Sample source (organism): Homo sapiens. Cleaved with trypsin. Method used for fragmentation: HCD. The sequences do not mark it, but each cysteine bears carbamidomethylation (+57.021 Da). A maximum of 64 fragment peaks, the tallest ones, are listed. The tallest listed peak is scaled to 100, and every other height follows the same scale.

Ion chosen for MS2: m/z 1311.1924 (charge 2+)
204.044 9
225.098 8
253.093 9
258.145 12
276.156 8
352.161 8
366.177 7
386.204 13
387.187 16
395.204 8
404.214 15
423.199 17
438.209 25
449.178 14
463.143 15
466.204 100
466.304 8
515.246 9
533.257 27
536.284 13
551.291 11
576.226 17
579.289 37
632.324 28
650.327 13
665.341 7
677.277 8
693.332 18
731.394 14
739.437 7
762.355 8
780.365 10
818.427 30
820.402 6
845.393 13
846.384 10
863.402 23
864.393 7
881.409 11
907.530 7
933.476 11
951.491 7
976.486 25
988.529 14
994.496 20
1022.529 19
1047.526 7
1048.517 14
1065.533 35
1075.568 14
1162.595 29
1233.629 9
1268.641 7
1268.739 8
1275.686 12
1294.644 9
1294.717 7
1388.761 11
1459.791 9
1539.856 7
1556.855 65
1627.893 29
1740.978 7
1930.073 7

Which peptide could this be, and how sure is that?
[+43.0058]-AVDHINSTIAPALISSGLSVVEQEK
Est. probability: 0.99
Alternatives: none

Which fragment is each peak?
225.098 = internal-DH-CO; 253.093 = internal-DH; 258.145 = y2-H2O; 276.156 = y2; 352.161 = internal-VDH; 366.177 = internal-DHI; 386.204 = y3-H2O; 387.187 = y3-NH3; 404.214 = y3; 438.209 = a4; 466.204 = b4; 515.246 = y4-H2O; 533.257 = y4; 551.291 = a5; 579.289 = b5; 632.324 = y5; 665.341 = b13-NH3^2+; 693.332 = b6; 731.394 = y6; 762.355 = b7-H2O; 780.365 = b7; 818.427 = y7; 863.402 = b8-H2O; 864.393 = b8-NH3; 881.409 = b8; 976.486 = b9-H2O; 988.529 = y9; 994.496 = b9; 1047.526 = b10-H2O; 1065.533 = b10; 1075.568 = y10; 1162.595 = b11; 1233.629 = b12; 1275.686 = y12; 1388.761 = y13; 1459.791 = b14; 1556.855 = y15; 1627.893 = y16; 1740.978 = y17

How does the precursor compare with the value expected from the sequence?
Calculated m/z: 1311.1927; error: -0.2 ppm.